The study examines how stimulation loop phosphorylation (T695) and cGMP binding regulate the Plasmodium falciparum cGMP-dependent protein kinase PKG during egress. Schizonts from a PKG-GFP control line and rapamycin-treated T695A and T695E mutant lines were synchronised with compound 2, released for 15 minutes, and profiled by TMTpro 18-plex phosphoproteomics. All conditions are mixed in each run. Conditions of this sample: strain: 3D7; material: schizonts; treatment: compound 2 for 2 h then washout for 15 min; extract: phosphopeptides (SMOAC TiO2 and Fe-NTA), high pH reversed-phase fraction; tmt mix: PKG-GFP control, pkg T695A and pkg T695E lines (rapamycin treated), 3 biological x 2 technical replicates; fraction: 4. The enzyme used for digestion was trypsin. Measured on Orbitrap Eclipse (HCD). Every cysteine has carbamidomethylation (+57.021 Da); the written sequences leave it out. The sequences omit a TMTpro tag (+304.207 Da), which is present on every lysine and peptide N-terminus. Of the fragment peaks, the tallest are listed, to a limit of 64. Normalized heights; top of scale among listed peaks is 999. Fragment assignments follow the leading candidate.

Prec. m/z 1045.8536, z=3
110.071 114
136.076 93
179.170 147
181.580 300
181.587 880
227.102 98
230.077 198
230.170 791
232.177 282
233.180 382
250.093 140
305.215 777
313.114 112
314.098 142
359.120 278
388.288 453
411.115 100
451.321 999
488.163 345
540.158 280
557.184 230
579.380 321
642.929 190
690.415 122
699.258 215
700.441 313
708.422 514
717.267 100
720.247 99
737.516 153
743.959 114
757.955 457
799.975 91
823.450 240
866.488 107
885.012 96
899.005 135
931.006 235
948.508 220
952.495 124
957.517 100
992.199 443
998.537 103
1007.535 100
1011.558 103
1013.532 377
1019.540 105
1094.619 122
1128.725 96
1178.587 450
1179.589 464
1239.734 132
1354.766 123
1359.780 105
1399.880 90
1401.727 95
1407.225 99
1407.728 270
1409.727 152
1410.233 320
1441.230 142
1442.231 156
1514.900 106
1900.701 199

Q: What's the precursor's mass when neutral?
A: 3134.539 Da, which is the difference m/z − 1.00728 multiplied by 3.

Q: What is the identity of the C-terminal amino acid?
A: K (lysine).

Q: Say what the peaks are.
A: 451.321 y1 +K; 579.380 y2 +Q; 708.422 y3 +E; 823.450 y4 +D; 952.495 y5 +E; 1178.587 y7 +PE; 737.516 b1 +K; 642.929 b3^2 +KD; 1399.880 b4 +D; 700.441 b4^2; 1514.900 b5 +D; 757.955 b5^2; 690.415 y3-H2O; 305.215 intact tag; 1179.589 y7 M+1

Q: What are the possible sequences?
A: KKDDDM[Oxidation]S[Phospho]EPEEDEQK (secure)